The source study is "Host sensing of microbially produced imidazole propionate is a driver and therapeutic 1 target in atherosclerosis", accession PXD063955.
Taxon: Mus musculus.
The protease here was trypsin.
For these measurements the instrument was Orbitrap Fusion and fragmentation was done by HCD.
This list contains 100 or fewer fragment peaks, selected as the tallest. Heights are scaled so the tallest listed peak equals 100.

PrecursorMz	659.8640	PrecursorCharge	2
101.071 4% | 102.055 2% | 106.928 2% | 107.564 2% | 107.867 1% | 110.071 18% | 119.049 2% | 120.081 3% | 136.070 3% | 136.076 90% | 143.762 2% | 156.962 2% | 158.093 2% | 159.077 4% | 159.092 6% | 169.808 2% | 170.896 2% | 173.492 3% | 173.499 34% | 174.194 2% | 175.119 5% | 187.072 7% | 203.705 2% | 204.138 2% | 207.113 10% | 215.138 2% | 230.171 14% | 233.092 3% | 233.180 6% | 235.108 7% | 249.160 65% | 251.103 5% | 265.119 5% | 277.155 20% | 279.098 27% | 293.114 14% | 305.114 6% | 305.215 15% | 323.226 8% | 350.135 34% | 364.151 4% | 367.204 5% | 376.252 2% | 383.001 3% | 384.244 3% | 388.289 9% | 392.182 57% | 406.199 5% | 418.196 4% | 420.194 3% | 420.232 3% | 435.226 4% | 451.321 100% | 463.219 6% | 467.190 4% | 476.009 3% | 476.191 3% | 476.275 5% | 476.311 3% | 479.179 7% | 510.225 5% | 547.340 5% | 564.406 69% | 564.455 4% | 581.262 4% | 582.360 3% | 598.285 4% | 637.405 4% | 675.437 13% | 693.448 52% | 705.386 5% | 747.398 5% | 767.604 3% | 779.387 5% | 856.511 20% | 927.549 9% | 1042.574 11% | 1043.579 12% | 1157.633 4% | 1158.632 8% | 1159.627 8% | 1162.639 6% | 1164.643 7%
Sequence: LYDAYELK[TMTpro] (confidence 99%)
Chemical formula: C56[13C]7H96N10[15N]2O18 | Mass error: -0.5 ppm | Explained intensity: 72% | Bond coverage: 6 of 7 | Protein's organism: Mus musculus | Measured neutral mass: 1317.713 Da | Order not shown by the fragments: L1-Y2
Ions assigned: E immonium 102.06, Y immonium 136.08, internal DA-28 159.08, internal DA 187.07, internal AY-28 207.11, internal AY 235.11, a2 249.16, internal YD-28 251.10, internal YE-28 265.12, b2 277.16, internal YD 279.10, internal YE 293.11, intact tag 305.22, internal YDA 350.14, internal AYE 364.15, b3 392.18, internal YEL 406.20, a4 435.23, y1 451.32, b4 463.22, internal DAYE 479.18, y2 564.41, y3-18 675.44, y3 693.45, y4 856.51, y5 927.55, y6 1042.57, y6 iso1 1043.58